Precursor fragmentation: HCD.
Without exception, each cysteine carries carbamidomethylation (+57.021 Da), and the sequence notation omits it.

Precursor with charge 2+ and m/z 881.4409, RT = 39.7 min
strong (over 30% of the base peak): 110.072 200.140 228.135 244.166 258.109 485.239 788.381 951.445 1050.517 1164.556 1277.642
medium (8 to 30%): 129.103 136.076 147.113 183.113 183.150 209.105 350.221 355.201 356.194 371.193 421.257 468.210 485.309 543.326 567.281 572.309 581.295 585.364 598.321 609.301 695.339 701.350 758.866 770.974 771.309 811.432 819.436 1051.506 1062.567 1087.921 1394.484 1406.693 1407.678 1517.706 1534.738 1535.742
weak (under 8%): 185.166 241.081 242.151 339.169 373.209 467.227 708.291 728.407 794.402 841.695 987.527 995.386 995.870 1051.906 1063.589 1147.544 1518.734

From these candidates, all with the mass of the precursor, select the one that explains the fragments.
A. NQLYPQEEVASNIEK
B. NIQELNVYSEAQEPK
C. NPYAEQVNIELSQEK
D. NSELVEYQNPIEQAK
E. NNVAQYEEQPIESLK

Choice B, NIQELNVYSEAQEPK. Matches among the b and y ions: 3 for A, 17 for B, 1 for C, 1 for D and 1 for E.

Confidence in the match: 0.99
Fragment ions: y1 (147.113); y2 (244.166); y3 (373.209); y5 (572.309); y6 (701.350); y7 (788.381); y8 (951.445); y9 (1050.517); y10 (1164.556); y11 (1277.642); y12 (1406.693); y13 (1534.738); b2 (228.135); b3 (356.194); b4 (485.239); b5 (598.321); b7 (811.432); y1-H2O (129.103); y3-H2O (355.201); y13-NH3 (1517.706); y13-H2O²⁺ (758.866); b3-NH3 (339.169); b4-H2O (467.227); b4-NH3 (468.210); b5-NH3 (581.295); b6-NH3 (695.339); b7-NH3 (794.402); a2 (200.140); int(IQ) (242.151); int(QE) (258.109); int(IQE) (371.193); imm Y (136.076); y13 13C (1535.742)